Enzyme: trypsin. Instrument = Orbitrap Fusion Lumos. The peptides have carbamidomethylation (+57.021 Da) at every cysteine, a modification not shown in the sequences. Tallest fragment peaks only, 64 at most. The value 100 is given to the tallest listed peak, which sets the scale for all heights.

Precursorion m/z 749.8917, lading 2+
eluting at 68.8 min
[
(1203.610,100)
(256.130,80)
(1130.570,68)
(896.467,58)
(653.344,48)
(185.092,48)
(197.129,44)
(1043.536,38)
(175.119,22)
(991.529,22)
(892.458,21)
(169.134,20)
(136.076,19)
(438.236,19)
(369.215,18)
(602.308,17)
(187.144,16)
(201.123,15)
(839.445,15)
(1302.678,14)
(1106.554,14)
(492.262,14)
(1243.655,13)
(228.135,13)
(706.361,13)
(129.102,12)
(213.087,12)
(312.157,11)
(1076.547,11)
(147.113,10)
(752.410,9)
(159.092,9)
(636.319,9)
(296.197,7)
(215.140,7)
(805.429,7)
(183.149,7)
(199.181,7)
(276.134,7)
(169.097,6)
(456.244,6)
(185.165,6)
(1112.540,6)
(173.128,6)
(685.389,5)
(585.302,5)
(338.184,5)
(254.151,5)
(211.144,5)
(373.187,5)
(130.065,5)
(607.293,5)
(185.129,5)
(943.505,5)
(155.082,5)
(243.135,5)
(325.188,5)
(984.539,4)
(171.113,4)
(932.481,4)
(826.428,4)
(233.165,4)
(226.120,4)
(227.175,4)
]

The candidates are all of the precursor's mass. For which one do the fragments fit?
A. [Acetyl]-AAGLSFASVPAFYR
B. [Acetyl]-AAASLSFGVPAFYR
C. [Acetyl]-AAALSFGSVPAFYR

It's C: [Acetyl]-AAALSFGSVPAFYR. The b and y ions that match come to 7 for A, 10 for B and 13 for C.

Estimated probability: 99%
Peaks accounted for: 256.130 (b3); 1130.570 (y10); 896.467 (y8); 653.344 (y5); 185.092 (b2); 197.129 (int. VP); 1043.536 (y9); 175.119 (y1); 169.134 (int. VP-CO); 136.076 (Imm-Y); 438.236 (b5-H2O); 369.215 (b4); 201.123 (int. LS); 839.445 (y7); 1243.655 (y11); 228.135 (a3); 752.410 (y6); 636.319 (y5-NH3); 169.097 (int. PA); 456.244 (b5); 173.128 (int. LS-CO); 585.302 (b6-H2O); 338.184 (y2); 185.129 (int. AL)